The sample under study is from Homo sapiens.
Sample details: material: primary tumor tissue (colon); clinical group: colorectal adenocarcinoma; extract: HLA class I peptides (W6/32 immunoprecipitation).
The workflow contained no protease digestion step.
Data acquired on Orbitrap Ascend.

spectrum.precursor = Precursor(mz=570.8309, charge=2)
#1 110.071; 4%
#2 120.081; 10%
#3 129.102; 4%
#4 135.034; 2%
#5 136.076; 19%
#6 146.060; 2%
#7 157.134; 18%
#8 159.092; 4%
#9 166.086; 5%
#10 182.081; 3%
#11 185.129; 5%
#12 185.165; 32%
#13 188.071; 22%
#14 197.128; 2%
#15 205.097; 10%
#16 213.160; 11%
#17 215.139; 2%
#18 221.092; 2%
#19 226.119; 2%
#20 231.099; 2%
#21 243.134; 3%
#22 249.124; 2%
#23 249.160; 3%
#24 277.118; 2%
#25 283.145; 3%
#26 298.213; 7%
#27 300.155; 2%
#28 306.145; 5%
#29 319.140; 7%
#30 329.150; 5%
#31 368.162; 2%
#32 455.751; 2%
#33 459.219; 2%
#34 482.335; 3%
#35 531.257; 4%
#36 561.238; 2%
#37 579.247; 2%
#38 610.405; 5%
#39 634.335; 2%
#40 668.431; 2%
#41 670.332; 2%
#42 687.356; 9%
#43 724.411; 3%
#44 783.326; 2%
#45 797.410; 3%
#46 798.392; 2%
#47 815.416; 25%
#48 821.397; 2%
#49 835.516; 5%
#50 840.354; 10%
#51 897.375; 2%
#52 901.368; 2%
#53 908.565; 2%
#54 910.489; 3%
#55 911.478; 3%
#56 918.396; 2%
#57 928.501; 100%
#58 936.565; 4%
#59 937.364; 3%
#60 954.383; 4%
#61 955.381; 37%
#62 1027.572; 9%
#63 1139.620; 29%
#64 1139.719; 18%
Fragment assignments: 205.097 is y1 +W | 306.145 is y2 +T | 531.257 is y4 +PQ | 687.356 is y5 +R | 815.416 is y6 +Q | 928.501 is y7 +L | 1027.572 is y8 +V | 213.160 is b2 +LV | 610.405 is b5 +LQR | 835.516 is b7 +PQ | 936.565 is b8 +T | 670.332 is y5-17 | 797.410 is y6-18 | 798.392 is y6-17 | 910.489 is y7-18 | 911.478 is y7-17 | 455.751 is y7-18^2 | 185.165 is a2 | 908.565 is a8 | 226.119 is int. PQ | 159.092 is imm W
Candidate: LVLQRPQTW
Assignment confidence: very strong
Mods: none; Calculated monoisotopic mass: 1139.6451 Da; Share of listed intensity explained: 48%; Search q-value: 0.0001; From protein: Ubiquitin-like modifier-activating enzyme 1 (UBA1, P22314); Protein positions: 695-703